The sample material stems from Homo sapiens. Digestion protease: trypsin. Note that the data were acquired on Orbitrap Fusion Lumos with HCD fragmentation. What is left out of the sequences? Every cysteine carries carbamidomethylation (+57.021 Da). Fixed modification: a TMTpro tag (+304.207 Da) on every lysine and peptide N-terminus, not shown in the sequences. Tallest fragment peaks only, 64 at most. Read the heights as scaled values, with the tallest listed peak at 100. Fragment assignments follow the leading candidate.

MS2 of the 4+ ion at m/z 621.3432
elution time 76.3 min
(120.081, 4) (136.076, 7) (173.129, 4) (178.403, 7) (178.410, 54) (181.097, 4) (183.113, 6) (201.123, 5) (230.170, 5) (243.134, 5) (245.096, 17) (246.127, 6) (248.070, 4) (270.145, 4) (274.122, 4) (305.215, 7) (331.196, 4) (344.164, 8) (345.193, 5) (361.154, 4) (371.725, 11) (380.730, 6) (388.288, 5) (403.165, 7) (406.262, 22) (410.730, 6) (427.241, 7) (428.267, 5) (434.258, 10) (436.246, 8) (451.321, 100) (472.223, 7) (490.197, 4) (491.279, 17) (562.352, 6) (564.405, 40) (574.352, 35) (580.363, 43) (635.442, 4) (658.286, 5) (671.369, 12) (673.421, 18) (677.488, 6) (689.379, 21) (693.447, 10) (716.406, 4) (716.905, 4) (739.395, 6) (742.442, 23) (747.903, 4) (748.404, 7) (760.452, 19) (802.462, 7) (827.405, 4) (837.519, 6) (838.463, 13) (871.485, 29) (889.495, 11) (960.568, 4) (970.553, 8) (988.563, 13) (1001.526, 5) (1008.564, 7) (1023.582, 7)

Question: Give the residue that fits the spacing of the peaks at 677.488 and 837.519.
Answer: A residue mass of 160.031, that of cysteine (C) with carbamidomethylation, matches the observed gap of 160.031.

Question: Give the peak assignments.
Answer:
451.321,y1
564.405,y2
677.488,y3
837.519,y4
1023.582,y6
747.903,y10(2+)
434.258,b1
491.279,b2
689.379,b4
802.462,b5
889.495,b6
988.563,b7
739.395,y10-NH3(2+)
671.369,b4-H2O
871.485,b6-H2O
970.553,b7-H2O
406.262,a1
960.568,a7
173.129,internal LS-CO
183.113,internal LS-H2O
201.123,internal LS
245.096,internal PM(ox)
246.127,internal CL-CO
274.122,internal CL
344.164,internal VPM(ox)
403.165,internal ECL
472.223,internal PM(ox)VQ
658.286,internal PM(ox)VQGE
305.215,intact tag
748.404,y10(2+) M+1

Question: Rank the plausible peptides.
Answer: EGPTLSVPM(ox)VQGECLLK
Reliability: firm, 99%
Competing matches: none close

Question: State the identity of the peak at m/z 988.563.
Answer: The peak at m/z 988.563 is the ion b7, which here means the first 7 residues (EGPTLSV), charge 1+.

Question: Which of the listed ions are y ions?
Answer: y1, y2, y3, y4, y6 and y10.

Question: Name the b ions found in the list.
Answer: b1, b2, b4, b5, b6 and b7.

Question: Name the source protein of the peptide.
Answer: Zinc phosphodiesterase ELAC protein 2 (ELAC2, Q9BQ52), residues 408 to 424.